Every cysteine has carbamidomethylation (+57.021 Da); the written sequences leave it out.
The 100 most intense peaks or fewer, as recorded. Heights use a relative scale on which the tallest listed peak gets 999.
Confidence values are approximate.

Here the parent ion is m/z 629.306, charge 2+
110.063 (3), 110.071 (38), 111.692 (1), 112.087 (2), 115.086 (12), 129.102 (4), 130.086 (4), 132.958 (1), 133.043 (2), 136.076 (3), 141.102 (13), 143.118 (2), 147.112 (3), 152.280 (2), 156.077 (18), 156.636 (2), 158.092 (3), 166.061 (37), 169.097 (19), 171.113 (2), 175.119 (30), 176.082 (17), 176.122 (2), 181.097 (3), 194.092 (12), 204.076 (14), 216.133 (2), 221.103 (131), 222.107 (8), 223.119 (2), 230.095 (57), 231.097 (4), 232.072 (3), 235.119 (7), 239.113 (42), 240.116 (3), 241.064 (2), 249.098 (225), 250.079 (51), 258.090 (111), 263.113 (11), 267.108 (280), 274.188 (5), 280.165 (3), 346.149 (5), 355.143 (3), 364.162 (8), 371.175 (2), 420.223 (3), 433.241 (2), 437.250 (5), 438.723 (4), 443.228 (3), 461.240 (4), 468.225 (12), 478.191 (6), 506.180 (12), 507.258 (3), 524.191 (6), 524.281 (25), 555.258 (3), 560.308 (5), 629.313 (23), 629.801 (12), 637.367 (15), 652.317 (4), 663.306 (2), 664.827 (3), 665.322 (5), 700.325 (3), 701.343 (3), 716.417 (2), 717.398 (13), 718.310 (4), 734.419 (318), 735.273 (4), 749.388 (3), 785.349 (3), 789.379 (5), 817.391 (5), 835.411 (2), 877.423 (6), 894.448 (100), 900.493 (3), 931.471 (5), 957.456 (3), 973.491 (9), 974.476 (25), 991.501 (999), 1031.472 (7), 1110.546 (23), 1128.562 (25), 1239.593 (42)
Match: EHPCPLSYVR
Confidence in the match: firm
Explained intensity: 82%
Bond coverage: 9 of 9
Order taken from the database: none
Fragment matches:
- 175.12: y1
- 274.19: y2
- 437.25: y3
- 524.28: y4
- 637.37: y5
- 734.42: y6
- 894.45: y7
- 991.50: y8
- 1128.56: y9
- 267.11: b2
- 364.16: b3
- 524.19: b4
- 158.09: y1-NH3
- 420.22: y3-NH3
- 507.26: y4-NH3
- 717.40: y6-NH3
- 877.42: y7-NH3
- 438.72: y7-H2O²⁺
- 973.49: y8-H2O
- 974.48: y8-NH3
- 1110.55: y9-H2O
- 249.10: b2-H2O
- 346.15: b3-H2O
- 506.18: b4-H2O
- 239.11: a2
- 230.10: PC-CO internal
- 235.12: HP internal
- 258.09: PC internal
- 355.14: PCP internal
- 371.18: CPL internal
- 461.24: PLSY internal
- 468.23: PCPL internal
- 555.26: PCPLS internal
- 560.31: PLSYV internal
- 110.07: imm(H)
- 112.09: imm(R-NH3)
- 133.04: imm(C(cam))
- 136.08: imm(Y)
- 176.12: y1+i
- 231.10: PC-CO internal+i
- 240.12: a2+i

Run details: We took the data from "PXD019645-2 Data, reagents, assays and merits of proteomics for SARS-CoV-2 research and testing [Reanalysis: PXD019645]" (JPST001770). Proteolytic enzyme: trypsin. Spectrometer: Orbitrap Fusion Lumos.